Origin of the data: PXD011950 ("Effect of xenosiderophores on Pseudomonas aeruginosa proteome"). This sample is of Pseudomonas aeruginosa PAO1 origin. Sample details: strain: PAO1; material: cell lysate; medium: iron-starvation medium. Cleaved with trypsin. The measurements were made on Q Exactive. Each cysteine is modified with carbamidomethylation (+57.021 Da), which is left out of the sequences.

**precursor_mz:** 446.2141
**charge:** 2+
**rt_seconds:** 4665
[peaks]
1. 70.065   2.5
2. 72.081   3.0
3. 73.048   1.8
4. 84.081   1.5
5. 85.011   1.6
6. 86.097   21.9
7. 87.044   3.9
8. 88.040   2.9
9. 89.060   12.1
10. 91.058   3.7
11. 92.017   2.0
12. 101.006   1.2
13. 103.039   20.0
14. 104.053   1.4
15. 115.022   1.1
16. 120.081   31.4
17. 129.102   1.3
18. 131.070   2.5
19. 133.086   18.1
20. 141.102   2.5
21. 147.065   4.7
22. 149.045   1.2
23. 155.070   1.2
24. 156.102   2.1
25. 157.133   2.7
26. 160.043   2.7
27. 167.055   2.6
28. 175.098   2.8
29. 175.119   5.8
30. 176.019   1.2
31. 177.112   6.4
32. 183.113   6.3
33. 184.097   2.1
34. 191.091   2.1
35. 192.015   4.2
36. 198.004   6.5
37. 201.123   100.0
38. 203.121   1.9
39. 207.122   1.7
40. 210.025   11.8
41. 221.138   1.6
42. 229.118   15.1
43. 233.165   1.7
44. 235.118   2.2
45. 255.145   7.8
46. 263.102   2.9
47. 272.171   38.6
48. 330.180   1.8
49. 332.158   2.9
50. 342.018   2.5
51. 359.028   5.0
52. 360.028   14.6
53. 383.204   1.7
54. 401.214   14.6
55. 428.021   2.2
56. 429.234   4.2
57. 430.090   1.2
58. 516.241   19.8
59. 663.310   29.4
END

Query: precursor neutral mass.
890.414 Da, found by subtracting 1.00728 from the m/z and multiplying the difference by 2.

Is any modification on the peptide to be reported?
Modifications to report: none.

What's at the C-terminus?
Arginine, symbol R.

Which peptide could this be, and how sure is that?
{"DLFDEPR": "99%"}

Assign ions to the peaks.
201.123 a2 | 272.171 y2 | 120.081 imm. F | 663.310 y5 | 86.097 imm. L/I | 516.241 y4 | 229.118 b2 | 401.214 y3 | 255.145 y2-17 | 175.119 y1 | 263.102 int FD | 88.040 a1 | 332.158 y5(2+) | 70.065 imm. P | 383.204 y3-18

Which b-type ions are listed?
b2.

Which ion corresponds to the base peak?
The signal at m/z 201.123 corresponds to a2, namely the first 2 residues (DL), charge 1+, minus CO.

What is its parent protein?
PvdL (pvdL, Q9I157), residues 2130 to 2136.